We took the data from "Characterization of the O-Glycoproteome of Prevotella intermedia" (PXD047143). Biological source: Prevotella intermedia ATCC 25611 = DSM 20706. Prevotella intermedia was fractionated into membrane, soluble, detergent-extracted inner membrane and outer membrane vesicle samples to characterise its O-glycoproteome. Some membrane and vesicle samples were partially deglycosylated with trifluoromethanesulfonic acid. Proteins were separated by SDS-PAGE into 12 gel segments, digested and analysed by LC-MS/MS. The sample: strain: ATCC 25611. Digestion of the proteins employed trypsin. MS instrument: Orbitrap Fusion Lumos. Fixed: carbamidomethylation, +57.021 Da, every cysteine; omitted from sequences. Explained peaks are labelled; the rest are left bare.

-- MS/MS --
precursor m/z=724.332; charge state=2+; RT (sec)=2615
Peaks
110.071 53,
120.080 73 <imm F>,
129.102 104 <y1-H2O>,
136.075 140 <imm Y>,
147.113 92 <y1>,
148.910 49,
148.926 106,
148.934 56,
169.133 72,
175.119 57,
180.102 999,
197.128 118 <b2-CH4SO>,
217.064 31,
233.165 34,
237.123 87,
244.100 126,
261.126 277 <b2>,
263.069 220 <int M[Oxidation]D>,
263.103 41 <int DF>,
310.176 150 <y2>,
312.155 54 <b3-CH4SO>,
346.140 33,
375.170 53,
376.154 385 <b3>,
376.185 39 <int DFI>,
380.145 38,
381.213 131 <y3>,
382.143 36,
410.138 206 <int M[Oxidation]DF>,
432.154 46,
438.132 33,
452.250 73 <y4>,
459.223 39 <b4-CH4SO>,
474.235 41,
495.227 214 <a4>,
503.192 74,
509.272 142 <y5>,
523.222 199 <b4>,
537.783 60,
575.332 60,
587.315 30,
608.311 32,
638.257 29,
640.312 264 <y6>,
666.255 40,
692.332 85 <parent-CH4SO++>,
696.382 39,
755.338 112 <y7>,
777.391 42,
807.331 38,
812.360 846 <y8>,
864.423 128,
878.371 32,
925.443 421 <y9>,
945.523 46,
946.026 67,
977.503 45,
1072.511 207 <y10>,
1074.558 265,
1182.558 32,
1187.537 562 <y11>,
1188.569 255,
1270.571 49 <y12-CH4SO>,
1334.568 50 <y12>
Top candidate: IM[Oxidation]DFIGDMGAAYK - very high
PTMs: oxidation on M2
Chemical formula: C64H98N14O20S2
Calculated monoisotopic mass: 1446.6523 Da
Share of listed intensity explained: 62%
Bonds covered: 12 of 12
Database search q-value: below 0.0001
Source protein: UDP-N-acetylglucosamine--N-acetylmuramyl-(pentapeptide) pyrophosphoryl-undecaprenol N-acetylglucosamine transferase (murG, A0A2D3L7Q5)
Precursor neutral mass: 1446.649 Da
Stretches of unproven order: none
Likely also present: IM[Oxidation]NPLSSDLGVMR (2+, m/z 724.86): 175.12 y1 | 375.17 b3 | 575.33 y5 | 777.39 y7 | 864.42 y8 | 977.50 y9 | 1074.56 y10